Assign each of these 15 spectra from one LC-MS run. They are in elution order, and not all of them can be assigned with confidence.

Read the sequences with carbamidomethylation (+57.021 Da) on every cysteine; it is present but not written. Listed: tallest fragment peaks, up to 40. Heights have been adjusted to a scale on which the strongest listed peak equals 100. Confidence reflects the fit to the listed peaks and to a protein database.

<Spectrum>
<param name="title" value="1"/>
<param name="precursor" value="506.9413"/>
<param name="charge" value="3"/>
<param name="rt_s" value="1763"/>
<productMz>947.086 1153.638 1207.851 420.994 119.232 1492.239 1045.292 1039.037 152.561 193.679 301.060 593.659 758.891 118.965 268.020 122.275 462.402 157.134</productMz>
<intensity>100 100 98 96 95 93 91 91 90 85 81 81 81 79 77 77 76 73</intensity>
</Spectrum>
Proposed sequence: IDHRAVHNRCLK (toss-up)
Assigned peaks:
m/z 1153.64: y9

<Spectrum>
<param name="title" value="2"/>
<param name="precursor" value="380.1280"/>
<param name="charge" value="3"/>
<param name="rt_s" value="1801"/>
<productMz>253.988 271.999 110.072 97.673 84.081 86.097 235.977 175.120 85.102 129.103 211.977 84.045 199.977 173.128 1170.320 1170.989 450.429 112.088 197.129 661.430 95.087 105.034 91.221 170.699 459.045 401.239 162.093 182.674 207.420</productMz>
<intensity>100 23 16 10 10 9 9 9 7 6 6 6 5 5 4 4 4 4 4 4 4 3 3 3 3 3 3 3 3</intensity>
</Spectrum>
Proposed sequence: unassigned

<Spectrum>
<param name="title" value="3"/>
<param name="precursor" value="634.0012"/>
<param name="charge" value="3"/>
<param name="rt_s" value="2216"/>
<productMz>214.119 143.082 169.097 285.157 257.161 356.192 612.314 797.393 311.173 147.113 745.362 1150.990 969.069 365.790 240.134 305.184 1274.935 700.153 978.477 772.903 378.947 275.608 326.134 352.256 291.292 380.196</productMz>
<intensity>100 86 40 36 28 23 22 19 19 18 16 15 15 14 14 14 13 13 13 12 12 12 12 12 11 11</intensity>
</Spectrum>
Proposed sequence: no confident match

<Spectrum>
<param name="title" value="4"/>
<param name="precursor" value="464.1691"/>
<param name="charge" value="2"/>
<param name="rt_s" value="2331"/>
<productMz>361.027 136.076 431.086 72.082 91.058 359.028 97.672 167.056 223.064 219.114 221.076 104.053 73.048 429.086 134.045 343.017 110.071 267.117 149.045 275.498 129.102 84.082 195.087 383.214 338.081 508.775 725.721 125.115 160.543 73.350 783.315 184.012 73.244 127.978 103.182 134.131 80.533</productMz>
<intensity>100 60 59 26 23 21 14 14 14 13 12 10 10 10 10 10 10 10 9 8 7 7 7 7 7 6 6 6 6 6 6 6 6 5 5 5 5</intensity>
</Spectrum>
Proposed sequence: no confident match

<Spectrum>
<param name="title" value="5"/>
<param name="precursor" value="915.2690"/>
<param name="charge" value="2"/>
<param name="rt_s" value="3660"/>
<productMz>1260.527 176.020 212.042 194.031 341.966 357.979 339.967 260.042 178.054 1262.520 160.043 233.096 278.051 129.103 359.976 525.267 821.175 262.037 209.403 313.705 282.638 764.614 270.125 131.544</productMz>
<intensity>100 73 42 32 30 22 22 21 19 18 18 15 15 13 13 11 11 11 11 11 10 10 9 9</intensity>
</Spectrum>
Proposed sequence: unknown

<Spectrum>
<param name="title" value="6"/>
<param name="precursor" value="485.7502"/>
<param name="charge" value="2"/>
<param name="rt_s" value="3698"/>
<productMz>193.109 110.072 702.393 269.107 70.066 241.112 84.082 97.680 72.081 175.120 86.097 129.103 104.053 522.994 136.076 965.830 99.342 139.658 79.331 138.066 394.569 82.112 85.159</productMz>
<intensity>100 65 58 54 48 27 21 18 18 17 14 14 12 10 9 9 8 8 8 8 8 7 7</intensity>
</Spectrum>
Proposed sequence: no peptide assigned

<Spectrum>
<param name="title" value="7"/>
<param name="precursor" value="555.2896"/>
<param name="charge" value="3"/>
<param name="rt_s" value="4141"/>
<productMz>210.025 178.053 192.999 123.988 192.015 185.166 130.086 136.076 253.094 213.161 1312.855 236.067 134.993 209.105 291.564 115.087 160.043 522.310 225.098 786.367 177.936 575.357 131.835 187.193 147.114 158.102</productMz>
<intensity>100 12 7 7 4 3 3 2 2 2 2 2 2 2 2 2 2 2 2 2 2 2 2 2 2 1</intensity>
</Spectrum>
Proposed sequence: unknown

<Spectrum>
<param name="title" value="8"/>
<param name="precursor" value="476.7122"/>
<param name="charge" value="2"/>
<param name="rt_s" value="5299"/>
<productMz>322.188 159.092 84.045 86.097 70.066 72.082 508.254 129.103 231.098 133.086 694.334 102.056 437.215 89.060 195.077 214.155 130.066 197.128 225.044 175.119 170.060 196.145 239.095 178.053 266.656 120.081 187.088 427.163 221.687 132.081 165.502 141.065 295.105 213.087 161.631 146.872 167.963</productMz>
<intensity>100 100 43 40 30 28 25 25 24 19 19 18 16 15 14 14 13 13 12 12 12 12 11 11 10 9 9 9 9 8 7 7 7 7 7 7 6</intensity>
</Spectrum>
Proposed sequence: EEWADFR (very likely)
Assigned peaks:
m/z 175.12: y1
m/z 322.19: y2
m/z 437.22: y3
m/z 508.25: y4
m/z 694.33: y5
m/z 427.16: b3-H2O
m/z 102.06: a1
m/z 231.10: a2
m/z 84.05: immonium E-H2O
m/z 120.08: immonium F
m/z 159.09: immonium W

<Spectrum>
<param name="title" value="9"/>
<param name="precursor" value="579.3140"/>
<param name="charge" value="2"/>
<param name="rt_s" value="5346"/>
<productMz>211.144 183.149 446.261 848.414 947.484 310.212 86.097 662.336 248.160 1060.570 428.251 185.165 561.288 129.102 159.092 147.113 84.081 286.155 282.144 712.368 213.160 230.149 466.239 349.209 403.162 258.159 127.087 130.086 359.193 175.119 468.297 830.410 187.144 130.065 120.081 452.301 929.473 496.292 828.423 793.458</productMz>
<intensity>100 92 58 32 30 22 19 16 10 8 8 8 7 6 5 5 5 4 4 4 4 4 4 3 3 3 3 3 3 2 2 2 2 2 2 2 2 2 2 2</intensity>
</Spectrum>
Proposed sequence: unassigned

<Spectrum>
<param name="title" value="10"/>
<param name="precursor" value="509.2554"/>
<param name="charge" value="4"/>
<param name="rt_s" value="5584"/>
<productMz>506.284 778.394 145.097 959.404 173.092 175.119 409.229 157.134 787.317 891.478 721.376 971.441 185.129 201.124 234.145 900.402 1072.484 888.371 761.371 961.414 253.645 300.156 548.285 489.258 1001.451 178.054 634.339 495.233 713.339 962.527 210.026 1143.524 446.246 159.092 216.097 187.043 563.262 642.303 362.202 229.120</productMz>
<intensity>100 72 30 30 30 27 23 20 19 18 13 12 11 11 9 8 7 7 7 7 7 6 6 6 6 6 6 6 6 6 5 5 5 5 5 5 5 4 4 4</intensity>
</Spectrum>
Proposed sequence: unknown

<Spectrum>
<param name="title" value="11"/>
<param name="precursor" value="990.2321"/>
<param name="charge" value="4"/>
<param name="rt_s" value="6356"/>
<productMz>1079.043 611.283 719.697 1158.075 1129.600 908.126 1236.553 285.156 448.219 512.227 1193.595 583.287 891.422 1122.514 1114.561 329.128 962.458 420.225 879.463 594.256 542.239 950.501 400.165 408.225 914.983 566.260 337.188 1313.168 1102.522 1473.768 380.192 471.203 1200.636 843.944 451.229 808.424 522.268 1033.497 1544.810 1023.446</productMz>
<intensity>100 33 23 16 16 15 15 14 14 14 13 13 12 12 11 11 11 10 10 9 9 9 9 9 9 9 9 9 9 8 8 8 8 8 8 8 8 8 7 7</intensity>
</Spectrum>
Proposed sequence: unidentified

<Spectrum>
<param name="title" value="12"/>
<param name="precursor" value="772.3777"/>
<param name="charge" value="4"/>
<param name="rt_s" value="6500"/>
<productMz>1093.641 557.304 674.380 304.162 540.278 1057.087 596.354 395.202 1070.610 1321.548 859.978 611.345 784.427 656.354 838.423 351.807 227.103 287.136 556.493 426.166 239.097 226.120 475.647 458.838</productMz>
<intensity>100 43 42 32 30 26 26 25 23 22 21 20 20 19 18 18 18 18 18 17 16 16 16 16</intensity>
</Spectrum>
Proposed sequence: unidentified

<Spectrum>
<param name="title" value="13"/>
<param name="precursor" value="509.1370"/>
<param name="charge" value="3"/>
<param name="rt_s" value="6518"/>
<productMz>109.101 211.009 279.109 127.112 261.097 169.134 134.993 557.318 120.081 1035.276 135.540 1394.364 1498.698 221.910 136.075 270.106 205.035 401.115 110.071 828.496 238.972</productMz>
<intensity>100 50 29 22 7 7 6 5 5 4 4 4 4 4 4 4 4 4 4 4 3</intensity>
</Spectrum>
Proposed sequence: unknown

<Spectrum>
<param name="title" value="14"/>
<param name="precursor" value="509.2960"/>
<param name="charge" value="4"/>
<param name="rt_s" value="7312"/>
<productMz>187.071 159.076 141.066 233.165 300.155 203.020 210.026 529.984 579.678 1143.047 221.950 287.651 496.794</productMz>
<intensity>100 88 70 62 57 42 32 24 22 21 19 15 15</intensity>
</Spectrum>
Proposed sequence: GELFPNQLVRPLERLPR (toss-up)
Assigned peaks:
m/z 529.98: y13+++
m/z 187.07: b2
m/z 300.16: b3
m/z 159.08: a2

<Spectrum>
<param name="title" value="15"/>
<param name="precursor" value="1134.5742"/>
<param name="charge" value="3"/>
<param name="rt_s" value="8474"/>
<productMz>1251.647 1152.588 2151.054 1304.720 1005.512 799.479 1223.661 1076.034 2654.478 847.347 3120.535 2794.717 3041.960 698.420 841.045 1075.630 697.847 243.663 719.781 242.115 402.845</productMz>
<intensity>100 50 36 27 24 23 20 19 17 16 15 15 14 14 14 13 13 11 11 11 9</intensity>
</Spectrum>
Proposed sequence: not identified

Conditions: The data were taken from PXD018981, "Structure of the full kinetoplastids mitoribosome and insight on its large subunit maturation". Species listed for the study: Leishmania tarentolae and Trypanosoma cruzi cruzi. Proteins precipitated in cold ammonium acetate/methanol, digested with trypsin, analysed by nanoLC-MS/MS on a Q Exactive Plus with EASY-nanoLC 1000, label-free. Enzyme: trypsin.